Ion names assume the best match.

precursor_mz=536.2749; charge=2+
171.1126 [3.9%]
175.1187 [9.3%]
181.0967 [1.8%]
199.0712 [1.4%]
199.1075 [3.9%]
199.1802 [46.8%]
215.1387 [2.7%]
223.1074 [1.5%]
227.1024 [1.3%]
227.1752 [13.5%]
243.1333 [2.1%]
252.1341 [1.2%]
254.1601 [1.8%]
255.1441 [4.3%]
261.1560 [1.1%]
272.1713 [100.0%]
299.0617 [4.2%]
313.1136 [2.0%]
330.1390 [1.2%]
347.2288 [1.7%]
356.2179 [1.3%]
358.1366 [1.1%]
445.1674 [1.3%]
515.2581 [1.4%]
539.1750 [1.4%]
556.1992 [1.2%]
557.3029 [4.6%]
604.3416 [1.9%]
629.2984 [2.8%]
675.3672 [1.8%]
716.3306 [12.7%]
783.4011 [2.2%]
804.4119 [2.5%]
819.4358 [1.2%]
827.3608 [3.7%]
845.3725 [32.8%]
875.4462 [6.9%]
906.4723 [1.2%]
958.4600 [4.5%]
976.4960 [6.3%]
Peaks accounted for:
ion	m/z
y1	175.1187
y2	272.1713
y4	515.2581
y5	629.2984
y6	716.3306
y7	845.3725
y8	958.4600
b2	227.1752
b3	356.2179
y2-H2O	254.1601
y2-NH3	255.1441
y7-H2O	827.3608
a2	199.1802
int IE-CO	215.1387
int IE	243.1333
int SNQ	330.1390
int NQD	358.1366
int SNQD	445.1674
Candidates:
- LIESNQDPR | 0.99
Mods: none
Chemical formula: C44H74N14O17
Precursor error: -0.4 ppm
Intensity explained: 82%
Bonds covered: 7 of 8
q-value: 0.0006
Measured neutral mass: 1070.535 Da
Stretches of unproven order: Q6-D7

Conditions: Digestion of the proteins employed trypsin. Acquired on Q Exactive.